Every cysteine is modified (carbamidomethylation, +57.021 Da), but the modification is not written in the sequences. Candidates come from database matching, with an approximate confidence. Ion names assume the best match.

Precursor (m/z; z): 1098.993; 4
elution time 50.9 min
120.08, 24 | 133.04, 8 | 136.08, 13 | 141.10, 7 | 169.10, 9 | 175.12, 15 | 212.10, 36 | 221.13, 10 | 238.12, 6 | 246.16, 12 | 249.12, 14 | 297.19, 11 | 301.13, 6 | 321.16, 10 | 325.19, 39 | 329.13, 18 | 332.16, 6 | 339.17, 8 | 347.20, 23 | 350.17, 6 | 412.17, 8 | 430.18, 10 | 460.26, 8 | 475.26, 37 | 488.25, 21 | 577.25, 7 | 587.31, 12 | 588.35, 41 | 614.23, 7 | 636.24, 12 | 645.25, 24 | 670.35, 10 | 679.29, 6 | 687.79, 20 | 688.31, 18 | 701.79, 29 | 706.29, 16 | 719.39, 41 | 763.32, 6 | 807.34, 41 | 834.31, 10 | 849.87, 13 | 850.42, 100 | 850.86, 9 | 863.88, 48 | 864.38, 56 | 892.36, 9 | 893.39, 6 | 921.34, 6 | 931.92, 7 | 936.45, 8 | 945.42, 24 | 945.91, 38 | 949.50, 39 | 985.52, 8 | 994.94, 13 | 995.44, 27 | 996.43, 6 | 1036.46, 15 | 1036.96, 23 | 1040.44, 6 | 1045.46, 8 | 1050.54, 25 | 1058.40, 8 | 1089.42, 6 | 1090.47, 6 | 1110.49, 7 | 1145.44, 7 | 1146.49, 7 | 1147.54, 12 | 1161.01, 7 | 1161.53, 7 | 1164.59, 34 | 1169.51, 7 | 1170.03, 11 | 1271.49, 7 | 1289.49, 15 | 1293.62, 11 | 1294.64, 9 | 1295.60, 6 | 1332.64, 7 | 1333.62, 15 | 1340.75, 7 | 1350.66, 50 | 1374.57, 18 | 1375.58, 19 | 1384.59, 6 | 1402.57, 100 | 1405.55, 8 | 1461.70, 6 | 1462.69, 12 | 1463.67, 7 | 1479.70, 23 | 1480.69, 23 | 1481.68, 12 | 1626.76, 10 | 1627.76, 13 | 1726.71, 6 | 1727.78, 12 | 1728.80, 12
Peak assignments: 175.12 is y1, 246.16 is y2, 347.20 is y3, 475.26 is y4, 588.35 is y5, 719.39 is y6, 850.42 is y7, 949.50 is y8, 1050.54 is y9, 1164.59 is y10, 1293.62 is y11, 1350.66 is y12, 1479.70 is y13, 1626.76 is y14, 1727.78 is y15, 614.23 is b6, 834.31 is b8, 921.34 is b9, 1058.40 is b10, 1145.44 is b11, 1289.49 is b13, 645.25 is b13++, 1402.57 is b14, 701.79 is b14++, 807.34 is b16++, 863.88 is b17++, 945.42 is b18++, 994.94 is b19++, 1045.46 is b20++, 1169.51 is b22++, 1147.54 is y10-NH3, 1332.64 is y12-H2O, 1333.62 is y12-NH3, 1461.70 is y13-H2O, 1462.69 is y13-NH3, 1271.49 is b13-H2O, 636.24 is b13-H2O++, 1036.46 is b20-H2O++, 1036.96 is b20-NH3++, 1110.49 is b21-NH3++, 1161.01 is b22-NH3++, 1375.58 is b26-NH3++, 1374.57 is a14, 141.10 is internal PA-CO, 169.10 is internal PA, 212.10 is internal PN, 221.13 is internal TF-CO, 249.12 is internal TF, 325.19 is internal IPN, 329.13 is internal PAC, 332.16 is internal TFT-H2O, 350.17 is internal TFT, 430.18 is internal TPAC, 488.25 is internal PNIY, 706.29 is internal PACTFE, 120.08 is immonium F, 133.04 is immonium C(cam), 136.08 is immonium Y, 864.38 is b17++ M+1, 995.44 is b19++ M+1, 1480.69 is y13 M+1, 1627.76 is y14 M+1
Peptide: MACGGHGYSHSSGIPNIYVTFTPACTFEGENTVMMLQTAR
Confidence in the match: 99%
Next best: nothing close
PTMs: only the fixed ones
Elemental formula: C188H286N52O60S5
Theoretical neutral mass: 4391.9530 Da
Explained intensity: 79%
Residues the ladder does not order: M1-H6, G7-Y8, S12-G13, P15-N16, F21-T22, P23-C25

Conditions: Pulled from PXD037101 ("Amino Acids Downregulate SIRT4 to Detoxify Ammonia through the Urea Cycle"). The sample was sourced from Mus musculus. The study asks how amino acids regulate ammonia removal and shows that SIRT4 removes lysine carbamylation from ornithine transcarbamylase (OTC K307) to inactivate it. These two runs are carbamyl-lysine-enriched peptide analyses of mouse liver, used to screen for carbamylated proteins. The sample: material: liver; extract: carbamyl-lysine peptide immunoenrichment. Digestion was done with trypsin. Acquisition: HCD on Orbitrap Fusion Lumos.